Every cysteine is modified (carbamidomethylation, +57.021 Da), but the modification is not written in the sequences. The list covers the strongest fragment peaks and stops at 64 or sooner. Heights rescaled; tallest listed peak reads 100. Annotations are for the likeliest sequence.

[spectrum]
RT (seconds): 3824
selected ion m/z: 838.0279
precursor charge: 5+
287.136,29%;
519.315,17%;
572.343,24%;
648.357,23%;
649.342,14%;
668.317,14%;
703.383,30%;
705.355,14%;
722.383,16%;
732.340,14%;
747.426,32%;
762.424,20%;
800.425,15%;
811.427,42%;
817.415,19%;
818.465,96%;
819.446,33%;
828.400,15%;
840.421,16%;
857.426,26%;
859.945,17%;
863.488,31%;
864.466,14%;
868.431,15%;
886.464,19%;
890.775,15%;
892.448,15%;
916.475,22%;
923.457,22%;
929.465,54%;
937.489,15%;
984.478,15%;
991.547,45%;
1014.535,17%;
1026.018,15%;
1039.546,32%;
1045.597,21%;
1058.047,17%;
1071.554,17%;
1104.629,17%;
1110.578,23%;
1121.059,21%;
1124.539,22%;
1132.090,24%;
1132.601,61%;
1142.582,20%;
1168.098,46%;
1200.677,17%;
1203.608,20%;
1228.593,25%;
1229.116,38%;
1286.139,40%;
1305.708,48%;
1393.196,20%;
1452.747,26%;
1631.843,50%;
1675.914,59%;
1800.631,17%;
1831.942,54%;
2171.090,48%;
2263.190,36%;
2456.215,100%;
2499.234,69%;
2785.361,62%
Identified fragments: 519.315 y5, 648.357 y6 +E, 747.426 y7 +V, 818.465 y8 +A, 1045.597 y10 +NI, 1110.578 y22++, 287.136 b3 +SQA, 705.355 b19+++, 1142.582 b21++ +VA, 2456.215 b23 +GD, 1228.593 b23++, 890.775 b25+++ +IT, 2785.361 b26 +D, 1393.196 b26++, 800.425 y16-H2O++
Candidates, best first:
1. SQAPLESFQKQHGSDRVAFVAGDITDPATSNIAVETAISK, probability 90%
PTMs: none
Calculated monoisotopic mass: 4185.0978 Da
Mass error: +1.3 ppm
Share of listed intensity explained: 27%
Bonds covered: 12 of 39
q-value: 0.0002
Protein's organism: Candida albicans

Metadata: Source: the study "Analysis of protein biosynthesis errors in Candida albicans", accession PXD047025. Derived from Candida albicans. Sample details: strain: T0; genotype: wild type; material: cells; medium: YPD; time: exponential phase (OD 1.0-1.5). Peptides were produced with trypsin as the protease. For these measurements the instrument was Q Exactive.